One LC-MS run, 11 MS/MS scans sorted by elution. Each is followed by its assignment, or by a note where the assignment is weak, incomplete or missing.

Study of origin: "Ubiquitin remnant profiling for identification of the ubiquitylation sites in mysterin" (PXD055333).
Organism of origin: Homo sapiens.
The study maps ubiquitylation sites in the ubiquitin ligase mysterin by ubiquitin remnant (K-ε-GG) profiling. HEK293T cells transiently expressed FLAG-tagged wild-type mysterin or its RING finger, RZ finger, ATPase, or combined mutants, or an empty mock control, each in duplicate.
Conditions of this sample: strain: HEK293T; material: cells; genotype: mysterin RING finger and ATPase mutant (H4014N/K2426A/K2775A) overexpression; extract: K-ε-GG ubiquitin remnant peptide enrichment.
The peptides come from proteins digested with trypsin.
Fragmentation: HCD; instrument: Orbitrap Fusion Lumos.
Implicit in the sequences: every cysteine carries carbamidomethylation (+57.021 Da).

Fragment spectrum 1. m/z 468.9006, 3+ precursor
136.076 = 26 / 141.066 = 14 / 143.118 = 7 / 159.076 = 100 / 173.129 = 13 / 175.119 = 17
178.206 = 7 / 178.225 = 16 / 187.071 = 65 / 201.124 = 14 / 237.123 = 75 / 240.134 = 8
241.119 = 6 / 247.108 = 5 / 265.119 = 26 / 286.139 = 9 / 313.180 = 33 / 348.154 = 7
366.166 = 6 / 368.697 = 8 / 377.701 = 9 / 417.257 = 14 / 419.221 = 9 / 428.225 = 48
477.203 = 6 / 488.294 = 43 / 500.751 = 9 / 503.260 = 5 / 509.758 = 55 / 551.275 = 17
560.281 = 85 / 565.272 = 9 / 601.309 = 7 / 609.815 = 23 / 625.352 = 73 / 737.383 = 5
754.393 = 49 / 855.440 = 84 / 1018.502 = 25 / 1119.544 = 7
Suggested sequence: DAVTYTEHAK(gg)R, probability 0.99
Explained intensity: 91%
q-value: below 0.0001
Measured neutral mass: 1403.680 Da
Fragment ions:
y1: 175.12
y2: 417.26
y3: 488.29
y4: 625.35
y4++: 313.18
y5: 754.39
y5++: 377.70
y6: 855.44
y6++: 428.23
y7: 1018.50
y7++: 509.76
y8: 1119.54
y8++: 560.28
y9++: 609.82
b2: 187.07
b3: 286.14
y5-H2O++: 368.70
y6-H2O++: 419.22
y7-H2O++: 500.75
y8-H2O++: 551.28
a2: 159.08
int. VT-CO: 173.13
int. VT: 201.12
int. TY-CO: 237.12
int. TY-H2O: 247.11
int. TY: 265.12
int. TYT-H2O: 348.15
int. TYT: 366.17
imm(Y): 136.08

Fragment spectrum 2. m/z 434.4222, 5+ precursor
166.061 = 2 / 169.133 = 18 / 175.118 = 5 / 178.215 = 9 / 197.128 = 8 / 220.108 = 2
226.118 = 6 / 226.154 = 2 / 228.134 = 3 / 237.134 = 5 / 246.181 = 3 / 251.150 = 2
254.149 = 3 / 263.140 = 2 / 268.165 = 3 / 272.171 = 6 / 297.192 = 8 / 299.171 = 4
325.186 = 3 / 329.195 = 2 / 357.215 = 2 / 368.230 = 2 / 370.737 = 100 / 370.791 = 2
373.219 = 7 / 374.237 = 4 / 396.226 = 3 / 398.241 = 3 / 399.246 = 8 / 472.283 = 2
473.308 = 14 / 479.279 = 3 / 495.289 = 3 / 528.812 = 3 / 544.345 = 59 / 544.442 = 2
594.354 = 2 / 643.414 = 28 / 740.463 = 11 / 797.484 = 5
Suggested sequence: VHFGFHK(gg)GKPESCAVTPR, probability 0.50; else VHFGFHKGK(gg)PESCAVTPR, probability 0.40
Measured neutral mass: 2167.075 Da
Fragment ions under the best match:
y1: 175.12
y2: 272.17
y3: 373.22
y4: 472.28
b2: 237.13
y4-NH3++: 228.13
Probable co-eluting peptide: AGPVAVQVK/2 at m/z 434.77, with b3 226.12, y2 246.18, b4 325.19, y3 374.24, b5 396.23, y4 473.31, b6 495.29, y5 544.35, y6 643.41, y7 740.46, y8 797.48

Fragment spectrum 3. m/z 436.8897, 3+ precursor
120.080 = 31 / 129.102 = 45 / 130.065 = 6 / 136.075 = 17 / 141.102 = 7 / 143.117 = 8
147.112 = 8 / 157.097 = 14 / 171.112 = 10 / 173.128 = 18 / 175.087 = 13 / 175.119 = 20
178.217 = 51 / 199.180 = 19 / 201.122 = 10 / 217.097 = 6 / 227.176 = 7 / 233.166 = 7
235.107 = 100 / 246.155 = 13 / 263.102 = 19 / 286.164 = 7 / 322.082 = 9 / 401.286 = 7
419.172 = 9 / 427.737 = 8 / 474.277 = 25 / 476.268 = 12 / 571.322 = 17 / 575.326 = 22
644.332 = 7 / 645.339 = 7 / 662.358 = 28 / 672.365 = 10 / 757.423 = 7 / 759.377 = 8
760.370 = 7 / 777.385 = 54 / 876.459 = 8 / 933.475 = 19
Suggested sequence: DFIGVDSTGK(gg)R, probability 0.99
Explained intensity: 59%
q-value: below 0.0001
Measured neutral mass: 1307.647 Da
Fragment ions:
y1: 175.12
y3: 474.28
y4: 575.33
y5: 662.36
y6: 777.39
y7: 876.46
y8: 933.48
b2: 263.10
y6-H2O: 759.38
a2: 235.11
int. GV-CO: 129.10
int. IG-CO: 143.12
int. GV: 157.10
int. IG: 171.11
imm(F): 120.08

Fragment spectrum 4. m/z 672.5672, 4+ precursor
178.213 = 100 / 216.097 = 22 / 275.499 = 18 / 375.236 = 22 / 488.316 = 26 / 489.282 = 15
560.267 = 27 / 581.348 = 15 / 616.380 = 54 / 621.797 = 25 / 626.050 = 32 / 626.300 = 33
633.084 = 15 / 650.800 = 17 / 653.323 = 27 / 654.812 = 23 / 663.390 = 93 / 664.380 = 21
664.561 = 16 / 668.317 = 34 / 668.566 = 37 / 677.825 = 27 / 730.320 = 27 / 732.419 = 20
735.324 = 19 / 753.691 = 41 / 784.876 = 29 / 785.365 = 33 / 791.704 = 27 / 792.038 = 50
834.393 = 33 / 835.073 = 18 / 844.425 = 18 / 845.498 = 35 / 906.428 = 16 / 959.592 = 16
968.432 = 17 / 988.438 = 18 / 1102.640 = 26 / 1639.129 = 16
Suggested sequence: ADKDYHFK(gg)VDNDENEHQLSLR, probability 0.80; else ADK(gg)DYHFKVDNDENEHQLSLR, probability 0.05
Measured neutral mass: 2686.240 Da
Fragment ions under the best match:
y3: 375.24
y4: 488.32
y5: 616.38
y11++: 677.83
y13++: 784.88
y15+++: 653.32
y18+++: 791.70
y19++++: 626.05
y20++++: 654.81
b6: 730.32
b8++: 560.27
precursor-NH3++++: 668.32
int. FK(gg)V: 489.28
y19++++ iso1: 626.30
precursor-NH3++++ iso1: 668.57
y18+++ iso1: 792.04

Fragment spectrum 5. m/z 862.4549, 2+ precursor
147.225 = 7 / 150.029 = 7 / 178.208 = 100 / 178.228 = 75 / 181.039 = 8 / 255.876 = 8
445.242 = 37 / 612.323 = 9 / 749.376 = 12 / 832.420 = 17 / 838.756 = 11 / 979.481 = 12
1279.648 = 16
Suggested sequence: LIFEK(gg)FSGKDPNSK, probability 0.90
Explained intensity: 30%
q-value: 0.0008
Measured neutral mass: 1722.895 Da
Fragment ions:
y4: 445.24
y8: 832.42
y9: 979.48
y12++: 749.38
b10: 1279.65

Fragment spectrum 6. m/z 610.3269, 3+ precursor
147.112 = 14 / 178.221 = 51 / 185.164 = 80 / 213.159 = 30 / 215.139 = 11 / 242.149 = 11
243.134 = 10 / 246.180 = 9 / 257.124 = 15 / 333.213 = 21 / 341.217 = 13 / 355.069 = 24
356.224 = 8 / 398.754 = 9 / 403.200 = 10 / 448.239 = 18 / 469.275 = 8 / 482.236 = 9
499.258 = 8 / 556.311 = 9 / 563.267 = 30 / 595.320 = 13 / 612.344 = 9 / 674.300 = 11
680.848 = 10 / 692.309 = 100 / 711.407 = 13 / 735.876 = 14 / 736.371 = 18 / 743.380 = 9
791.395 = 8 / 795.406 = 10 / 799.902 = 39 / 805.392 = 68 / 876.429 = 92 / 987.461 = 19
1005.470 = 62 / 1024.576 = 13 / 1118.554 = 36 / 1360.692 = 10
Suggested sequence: VLQQK(gg)LEAIEDDSVK, probability 0.99
Explained intensity: 85%
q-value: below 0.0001
Measured neutral mass: 1827.959 Da
Fragment ions:
y1: 147.11
y2: 246.18
y3: 333.21
y4: 448.24
y5: 563.27
y6: 692.31
y7: 805.39
y7++: 403.20
y8: 876.43
y9: 1005.47
y10: 1118.55
y11: 1360.69
y11++: 680.85
b2: 213.16
b3: 341.22
b4: 469.28
b5: 711.41
b8: 1024.58
y6-H2O: 674.30
y9-H2O: 987.46
y12-H2O++: 735.88
y12-NH3++: 736.37
y13-H2O++: 799.90
a2: 185.16
int. LE-CO: 215.14
int. LQ: 242.15
int. LE: 243.13
int. QQ: 257.12
int. QQK(gg): 499.26
int. K(gg)LEA: 556.31
int. LQQK(gg): 612.34

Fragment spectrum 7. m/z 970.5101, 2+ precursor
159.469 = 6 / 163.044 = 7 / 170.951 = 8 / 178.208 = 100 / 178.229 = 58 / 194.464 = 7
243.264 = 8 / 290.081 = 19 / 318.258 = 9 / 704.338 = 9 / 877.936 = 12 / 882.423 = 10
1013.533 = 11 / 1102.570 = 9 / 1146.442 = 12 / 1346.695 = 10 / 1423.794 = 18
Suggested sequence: LNSSDPSLIGLK(gg)QYYK, probability 0.50; else LNSSDPSLIGLKQYYK(gg), probability 0.10
Measured neutral mass: 1939.006 Da
Fragment ions under the best match:
y7: 1013.53
y11: 1423.79

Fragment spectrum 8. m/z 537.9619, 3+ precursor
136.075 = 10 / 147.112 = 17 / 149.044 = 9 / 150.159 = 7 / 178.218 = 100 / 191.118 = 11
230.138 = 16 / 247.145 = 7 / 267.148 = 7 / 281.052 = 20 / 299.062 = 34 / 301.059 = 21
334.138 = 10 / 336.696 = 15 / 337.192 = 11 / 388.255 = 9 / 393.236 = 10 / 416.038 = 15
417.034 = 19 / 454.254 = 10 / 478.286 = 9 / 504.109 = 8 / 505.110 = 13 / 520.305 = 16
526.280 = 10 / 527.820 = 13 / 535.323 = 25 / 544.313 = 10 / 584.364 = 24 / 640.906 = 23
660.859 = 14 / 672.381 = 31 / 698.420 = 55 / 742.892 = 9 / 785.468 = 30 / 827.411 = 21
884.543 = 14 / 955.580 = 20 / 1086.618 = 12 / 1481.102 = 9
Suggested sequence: KYSFMAVIHFAGLK, probability 0.99
Explained intensity: 28%
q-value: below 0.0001
Measured neutral mass: 1610.864 Da
Fragment ions:
y1: 147.11
y4: 388.26
y5: 535.32
y6: 672.38
y6++: 336.70
y7: 785.47
y7++: 393.24
y9++: 478.29
y10: 1086.62
y12++: 660.86
b7: 827.41
imm(Y): 136.08

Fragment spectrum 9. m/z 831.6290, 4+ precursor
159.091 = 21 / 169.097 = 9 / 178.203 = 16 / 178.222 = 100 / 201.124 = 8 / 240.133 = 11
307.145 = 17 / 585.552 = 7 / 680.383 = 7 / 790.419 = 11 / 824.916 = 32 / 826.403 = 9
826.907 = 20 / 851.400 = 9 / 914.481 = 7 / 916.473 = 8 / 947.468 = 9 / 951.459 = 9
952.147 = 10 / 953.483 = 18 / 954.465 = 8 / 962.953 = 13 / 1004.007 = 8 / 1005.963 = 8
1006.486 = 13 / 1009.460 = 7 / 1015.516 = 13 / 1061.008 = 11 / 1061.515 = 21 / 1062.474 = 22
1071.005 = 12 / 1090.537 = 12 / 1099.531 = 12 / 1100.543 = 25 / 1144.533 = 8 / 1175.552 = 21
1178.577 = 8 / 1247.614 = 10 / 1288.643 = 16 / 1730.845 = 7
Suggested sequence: ISEVFDCWFESGSMPYAQVHYPFENKR, probability 0.60
Measured neutral mass: 3322.487 Da
Fragment ions:
y6: 790.42
y7: 953.48
y8: 1090.54
y13++: 824.92
y17++: 1005.96
b2: 201.12
imm(W): 159.09

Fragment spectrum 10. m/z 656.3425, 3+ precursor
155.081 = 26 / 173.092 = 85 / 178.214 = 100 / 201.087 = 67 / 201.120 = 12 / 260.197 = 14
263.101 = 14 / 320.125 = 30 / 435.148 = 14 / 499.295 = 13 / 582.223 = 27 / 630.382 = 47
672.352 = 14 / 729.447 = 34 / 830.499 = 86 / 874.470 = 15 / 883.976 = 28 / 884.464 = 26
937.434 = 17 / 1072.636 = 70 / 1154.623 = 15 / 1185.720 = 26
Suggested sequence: AEFGDFDIK(gg)TVLQEIK, probability 0.90
Explained intensity: 66%
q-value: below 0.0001
Measured neutral mass: 1966.006 Da
Fragment ions:
y2: 260.20
y5: 630.38
y6: 729.45
y7: 830.50
y8: 1072.64
y9: 1185.72
y14++: 883.98
b2: 201.09
a2: 173.09
int. DF: 263.10
int. FGD: 320.13
int. GDFD: 435.15

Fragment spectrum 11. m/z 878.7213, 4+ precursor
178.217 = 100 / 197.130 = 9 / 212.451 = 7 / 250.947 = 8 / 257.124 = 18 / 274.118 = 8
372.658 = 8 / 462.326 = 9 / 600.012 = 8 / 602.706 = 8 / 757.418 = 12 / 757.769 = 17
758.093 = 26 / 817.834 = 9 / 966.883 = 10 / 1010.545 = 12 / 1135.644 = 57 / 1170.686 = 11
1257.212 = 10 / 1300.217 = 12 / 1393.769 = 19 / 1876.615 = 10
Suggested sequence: GAQVEEIWSLEPENFEK(gg)LKPVHGLIFLFK, probability 0.35; else GAQVEEIWSLEPENFEKLK(gg)PVHGLIFLFK, probability 0.25
Measured neutral mass: 3510.856 Da
Fragment ions under the best match:
y10: 1170.69
y18++: 1135.64
y18+++: 757.42
y21++: 1300.22
y23+++: 966.88
b3: 257.12